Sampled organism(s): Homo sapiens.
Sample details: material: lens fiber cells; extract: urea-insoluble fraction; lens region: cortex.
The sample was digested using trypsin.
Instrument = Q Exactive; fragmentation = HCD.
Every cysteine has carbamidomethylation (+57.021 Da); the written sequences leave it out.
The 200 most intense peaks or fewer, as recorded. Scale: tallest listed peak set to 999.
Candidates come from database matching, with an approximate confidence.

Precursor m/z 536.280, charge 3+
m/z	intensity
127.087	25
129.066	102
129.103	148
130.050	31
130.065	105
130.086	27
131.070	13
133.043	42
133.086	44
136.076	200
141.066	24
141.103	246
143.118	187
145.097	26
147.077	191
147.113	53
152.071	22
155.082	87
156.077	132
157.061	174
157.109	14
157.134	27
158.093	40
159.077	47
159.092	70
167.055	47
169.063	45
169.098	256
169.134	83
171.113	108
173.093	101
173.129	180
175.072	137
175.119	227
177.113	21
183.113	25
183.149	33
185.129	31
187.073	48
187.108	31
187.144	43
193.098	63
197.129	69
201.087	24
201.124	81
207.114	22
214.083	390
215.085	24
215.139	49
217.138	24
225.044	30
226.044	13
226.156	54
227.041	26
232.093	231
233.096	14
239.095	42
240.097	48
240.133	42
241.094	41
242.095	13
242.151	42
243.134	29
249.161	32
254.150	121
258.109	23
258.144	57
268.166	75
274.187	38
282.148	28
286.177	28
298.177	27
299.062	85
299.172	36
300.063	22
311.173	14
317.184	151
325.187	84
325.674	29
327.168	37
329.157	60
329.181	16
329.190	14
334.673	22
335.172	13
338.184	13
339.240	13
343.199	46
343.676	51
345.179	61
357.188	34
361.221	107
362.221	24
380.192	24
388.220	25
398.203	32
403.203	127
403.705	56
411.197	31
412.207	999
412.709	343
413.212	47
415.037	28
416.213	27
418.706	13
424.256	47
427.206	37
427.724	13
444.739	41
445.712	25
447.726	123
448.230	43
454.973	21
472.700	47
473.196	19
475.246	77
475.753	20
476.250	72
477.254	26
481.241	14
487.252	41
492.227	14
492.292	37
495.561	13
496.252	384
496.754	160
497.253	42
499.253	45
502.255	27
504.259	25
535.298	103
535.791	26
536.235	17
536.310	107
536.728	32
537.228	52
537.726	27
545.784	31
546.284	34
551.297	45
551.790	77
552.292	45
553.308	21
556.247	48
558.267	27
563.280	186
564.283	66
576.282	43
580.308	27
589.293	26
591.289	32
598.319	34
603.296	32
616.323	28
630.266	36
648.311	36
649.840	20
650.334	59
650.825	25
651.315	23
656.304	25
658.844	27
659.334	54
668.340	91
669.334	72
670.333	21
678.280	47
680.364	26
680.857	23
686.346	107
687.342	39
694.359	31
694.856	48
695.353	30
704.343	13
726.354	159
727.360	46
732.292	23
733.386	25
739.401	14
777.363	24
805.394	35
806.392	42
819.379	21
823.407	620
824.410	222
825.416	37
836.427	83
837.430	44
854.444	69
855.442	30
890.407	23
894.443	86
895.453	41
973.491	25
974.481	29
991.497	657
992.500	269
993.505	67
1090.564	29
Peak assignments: y1 (156.077) | y3 (427.206) | y4 (556.247) | y5 (669.334) | y6 (726.354) | y7 (823.407) | y7++ (412.207) | y8 (894.443) | y8++ (447.726) | y9 (991.497) | y9++ (496.252) | y10 (1090.564) | y10++ (545.784) | b2 (175.072) | b3 (232.093) | b4 (345.179) | b5 (416.213) | y7-H2O (805.394) | y7-H2O++ (403.203) | y9-H2O (973.491) | y9-H2O++ (487.252) | b2-H2O (157.061) | b3-H2O (214.083) | b4-H2O (327.168) | b5-H2O (398.203) | b6-H2O (499.253) | b7-H2O (598.319) | a2 (147.077) | a4 (317.184) | a5 (388.220) | int. PG-CO (127.087) | int. PA-CO (141.103) | int. GL-CO (143.118) | int. AT-CO (145.097) | int. PG (155.082) | int. LA-CO (157.134) | int. PA (169.098) | int. VP-CO (169.134) | int. GL (171.113) | int. AT (173.093) | int. TV-CO (173.129) | int. TV-H2O (183.113) | int. LA (185.129) | int. VP (197.129) | int. TV (201.124) | int. LE-CO (215.139) | int. SGL-H2O (240.133) | int. GLA (242.151) | int. LE (243.134) | int. SGL (258.144) | int. VPA (268.166) | int. LAT (286.177) | int. TVP (298.177) | int. SGLA (329.181) | int. GLAT (343.199) | int. PGLER (553.308) | int. PGLERD (668.340) | b3-H2O M+1 (215.085) | b3 M+1 (233.096) | y7-H2O++ M+1 (403.705) | y7++ M+1 (412.709) | y7++ M+2 (413.212) | y8++ M+1 (448.230) | y9++ M+1 (496.754) | y9++ M+2 (497.253) | y10++ M+1 (546.284) | y5 M+1 (670.333) | y6 M+1 (727.360) | y7 M+1 (824.410) | y7 M+2 (825.416) | y8 M+1 (895.453) | y9 M+1 (992.500) | y9 M+2 (993.505)
Peptide candidates:
1. SSGLATVPAPGLERDH - high, 99%
Modified residues: none; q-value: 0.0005; Protein match: Phakinin (BFSP2, Q13515); Protein positions: 90-105; Protein's organism: Homo sapiens